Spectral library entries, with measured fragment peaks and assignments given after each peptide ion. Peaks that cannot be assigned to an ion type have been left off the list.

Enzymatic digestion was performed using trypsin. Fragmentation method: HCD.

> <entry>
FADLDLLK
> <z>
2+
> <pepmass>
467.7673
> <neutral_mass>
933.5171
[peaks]
120.081; 100 <imm(F)> / 191.118; 24 <a2> / 716.421; 18 <y6> / 787.458; 18 <y7> / 344.145; 13 <int(DLD)> / 219.112; 8 <b2> / 147.113; 7 <y1> / 457.228; 7 <int(DLDL)> / 129.103; 6 <y1-H2O> / 601.392; 6 <y5>
260.197; 5 <y2> / 415.182; 4 <int(ADLD)> / 229.119; 4 <int(DL)> / 373.282; 4 <y3> / 130.086; 3 <y1-NH3> / 201.123; 2 <int(DL-CO)> / 488.307; 2 <y4>
//
Probability: 99%

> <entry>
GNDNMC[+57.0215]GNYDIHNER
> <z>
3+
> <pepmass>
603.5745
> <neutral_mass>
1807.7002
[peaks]
418.206; 100 <y3> / 555.269; 98 <y4> / 630.765; 91 <y10-NH3++> / 559.256; 84 <y9++> / 639.772; 78 <y10++ 13C> / 783.369; 64 <y6> / 668.346; 62 <y5> / 639.268; 61 <y10++> / 172.073; 51 <b2> / 230.077; 50 <int(ND)>
//
Probability: 99%